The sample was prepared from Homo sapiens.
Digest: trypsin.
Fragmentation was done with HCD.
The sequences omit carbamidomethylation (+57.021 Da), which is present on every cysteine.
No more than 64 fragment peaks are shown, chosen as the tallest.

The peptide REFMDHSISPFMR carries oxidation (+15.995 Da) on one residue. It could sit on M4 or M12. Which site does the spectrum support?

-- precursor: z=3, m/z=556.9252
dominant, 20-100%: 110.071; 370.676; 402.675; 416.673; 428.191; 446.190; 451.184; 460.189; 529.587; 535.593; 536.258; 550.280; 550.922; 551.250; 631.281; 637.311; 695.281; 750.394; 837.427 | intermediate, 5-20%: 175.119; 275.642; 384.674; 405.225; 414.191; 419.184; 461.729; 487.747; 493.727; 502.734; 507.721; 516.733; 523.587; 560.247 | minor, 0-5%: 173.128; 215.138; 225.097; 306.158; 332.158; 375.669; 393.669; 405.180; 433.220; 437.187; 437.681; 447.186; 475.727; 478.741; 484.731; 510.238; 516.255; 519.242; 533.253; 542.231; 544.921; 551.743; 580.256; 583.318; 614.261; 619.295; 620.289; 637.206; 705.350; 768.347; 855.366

M4 is the site: REFM(+15.99)DHSISPFMR. The site that agrees with y5 at 637.311, y6 at 750.394 and y7 at 837.427 is M4 and not M12.

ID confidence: very strong, 99%
Matched peaks:
* 175.119 = y1 +R
* 306.158 = y2 +M
* 550.280 = y4 +PF
* 275.642 = y4^2+
* 637.311 = y5 +S
* 750.394 = y6 +I
* 837.427 = y7 +S
* 487.747 = y8^2+ +H
* 433.220 = b3 +REF
* 580.256 = b4 +M(+15.99)
* 695.281 = b5 +D
* 416.673 = b6^2+ +H
* 460.189 = b7^2+ +S
* 516.733 = b8^2+ +I
* 560.247 = b9^2+ +S
* 533.253 = y4-NH3
* 619.295 = y5-H2O
* 620.289 = y5-NH3
* 478.741 = y8-H2O^2+
* 536.258 = y9-H2O^2+
* 516.255 = b4-CH4SO
* 631.281 = b5-CH4SO
* 451.184 = b7-H2O^2+
* 507.721 = b8-H2O^2+
* 405.225 = a3
* 535.593 = precursor-CH4SO^3+
* 550.922 = precursor-H2O^3+
* 551.250 = precursor-NH3^3+
* 225.097 = int HS
* 332.158 = int SPF
* 110.071 = imm H